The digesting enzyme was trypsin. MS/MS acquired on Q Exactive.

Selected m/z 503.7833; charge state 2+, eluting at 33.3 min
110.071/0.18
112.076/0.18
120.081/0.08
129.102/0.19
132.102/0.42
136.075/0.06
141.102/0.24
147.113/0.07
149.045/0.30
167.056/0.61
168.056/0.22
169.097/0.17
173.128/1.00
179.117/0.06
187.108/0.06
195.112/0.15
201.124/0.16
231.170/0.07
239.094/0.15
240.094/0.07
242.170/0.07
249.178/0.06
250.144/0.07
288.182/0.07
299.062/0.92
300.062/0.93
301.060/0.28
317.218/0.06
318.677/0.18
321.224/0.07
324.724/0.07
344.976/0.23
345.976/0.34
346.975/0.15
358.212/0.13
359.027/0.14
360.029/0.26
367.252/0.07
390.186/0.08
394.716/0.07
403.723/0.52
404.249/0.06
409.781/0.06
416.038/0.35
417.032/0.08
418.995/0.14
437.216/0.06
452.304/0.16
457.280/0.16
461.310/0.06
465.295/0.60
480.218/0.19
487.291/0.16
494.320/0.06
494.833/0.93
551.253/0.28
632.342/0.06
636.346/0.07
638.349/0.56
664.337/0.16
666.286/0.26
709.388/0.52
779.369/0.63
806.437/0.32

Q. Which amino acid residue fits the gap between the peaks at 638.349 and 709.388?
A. The residue matching the gap of 71.039 is alanine (A), residue mass 71.037.

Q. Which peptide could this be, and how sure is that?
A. SLPASFSGLK
Estimated probability: 0.99

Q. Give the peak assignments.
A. a2 173.128; y6 638.349; y8++ 403.723; y7 709.388; y8 806.437; y1-H2O 129.102; b2 201.124; imm. F 120.081; y1 147.113; y8-H2O++ 394.716; y3 317.218; y4 404.249

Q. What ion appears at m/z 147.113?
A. The identity of the m/z 147.113 peak is y1: the last residue (K), charge 1+.